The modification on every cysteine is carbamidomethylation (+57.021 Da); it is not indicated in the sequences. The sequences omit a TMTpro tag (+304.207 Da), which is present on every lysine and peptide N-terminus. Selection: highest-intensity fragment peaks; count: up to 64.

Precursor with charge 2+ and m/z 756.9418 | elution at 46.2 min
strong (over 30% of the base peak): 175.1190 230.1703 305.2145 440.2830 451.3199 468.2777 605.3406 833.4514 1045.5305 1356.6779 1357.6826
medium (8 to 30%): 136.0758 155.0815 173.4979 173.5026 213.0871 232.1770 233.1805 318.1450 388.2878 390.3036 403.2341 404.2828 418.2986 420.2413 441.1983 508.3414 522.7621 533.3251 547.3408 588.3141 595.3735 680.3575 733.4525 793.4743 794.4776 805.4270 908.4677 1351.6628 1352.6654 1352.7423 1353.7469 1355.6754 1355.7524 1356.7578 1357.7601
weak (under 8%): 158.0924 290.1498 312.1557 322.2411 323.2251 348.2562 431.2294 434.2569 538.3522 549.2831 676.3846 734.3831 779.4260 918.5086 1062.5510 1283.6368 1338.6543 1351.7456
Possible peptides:
#1 LEEELSGK, 40%
#2 none of these, 60%
Explained peaks: 451.3199 [y1], 508.3414 [y2], 595.3735 [y3], 418.2986 [b1], 547.3408 [b2], 676.3846 [b3], 805.4270 [b4], 918.5086 [b5], 390.3036 [a1], 305.2145 [intact tag]

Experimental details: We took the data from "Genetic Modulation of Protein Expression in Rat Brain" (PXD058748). The sample originates from Rattus norvegicus. Recorded for this sample: material: whole brain. The digestion used trypsin. The measurements used Orbitrap Fusion as the mass spectrometer and HCD for fragmentation.